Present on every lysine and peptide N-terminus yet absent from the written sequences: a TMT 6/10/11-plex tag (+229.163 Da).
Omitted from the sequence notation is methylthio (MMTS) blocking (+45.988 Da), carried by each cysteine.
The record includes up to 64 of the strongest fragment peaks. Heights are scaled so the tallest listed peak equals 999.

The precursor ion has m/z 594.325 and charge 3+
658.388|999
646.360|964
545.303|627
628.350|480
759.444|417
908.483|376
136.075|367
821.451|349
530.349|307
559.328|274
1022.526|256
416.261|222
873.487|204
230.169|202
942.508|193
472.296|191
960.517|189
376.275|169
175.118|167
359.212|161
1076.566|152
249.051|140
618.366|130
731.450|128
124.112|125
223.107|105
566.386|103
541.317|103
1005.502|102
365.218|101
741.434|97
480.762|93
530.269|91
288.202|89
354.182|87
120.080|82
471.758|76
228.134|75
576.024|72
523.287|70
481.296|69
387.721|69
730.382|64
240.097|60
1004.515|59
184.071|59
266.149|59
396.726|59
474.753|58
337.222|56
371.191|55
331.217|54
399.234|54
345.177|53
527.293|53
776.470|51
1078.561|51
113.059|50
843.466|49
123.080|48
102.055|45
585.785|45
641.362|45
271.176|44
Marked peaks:
| m/z | ion |
|---|---|
| 175.118 | y_1 |
| 288.202 | y_2 |
| 416.261 | y_3 |
| 545.303 | y_4 |
| 658.388 | y_5 |
| 821.451 | y_6 |
| 908.483 | y_7 |
| 1022.526 | y_8 |
| 359.212 | b_1 |
| 472.296 | b_2 |
| 559.328 | b_3 |
| 646.360 | b_4 |
| 759.444 | b_5 |
| 873.487 | b_6 |
| 960.517 | b_7 |
| 271.176 | y_2-NH3 |
| 399.234 | y_3-NH3 |
| 527.293 | y_4-H2O |
| 641.362 | y_5-NH3 |
| 1004.515 | y_8-H2O |
| 1005.502 | y_8-NH3 |
| 541.317 | b_3-H2O |
| 628.350 | b_4-H2O |
| 741.434 | b_5-H2O |
| 942.508 | b_7-H2O |
| 331.217 | a_1 |
| 618.366 | a_4 |
| 731.450 | a_5 |
| 228.134 | LN internal |
| 371.191 | LEQ internal |
| 102.055 | E immonium |
| 136.075 | Y immonium |
| 230.169 | intact tag |
Match: ELSSLNSYLEQLR
ID confidence: almost certain, 99%
Calculated mass: 1779.9570 Da | Matched intensity: 74% | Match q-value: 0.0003 | Protein's organism: Mus musculus

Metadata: Sample organism: Mus musculus. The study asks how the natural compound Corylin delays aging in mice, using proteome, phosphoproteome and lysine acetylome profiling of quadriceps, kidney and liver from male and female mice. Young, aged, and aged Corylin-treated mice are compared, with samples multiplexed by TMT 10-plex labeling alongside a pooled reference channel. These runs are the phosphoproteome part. Conditions of this sample: strain: C57BL/6J; material: quadriceps muscle; extract: TiO2 phosphopeptide enrichment (acetyl-lysine flow-through); sex: female; mixed groups: young, aged, aged + Corylin, pooled reference. The peptides result from digestion with trypsin. MS/MS acquired on Orbitrap Fusion Lumos.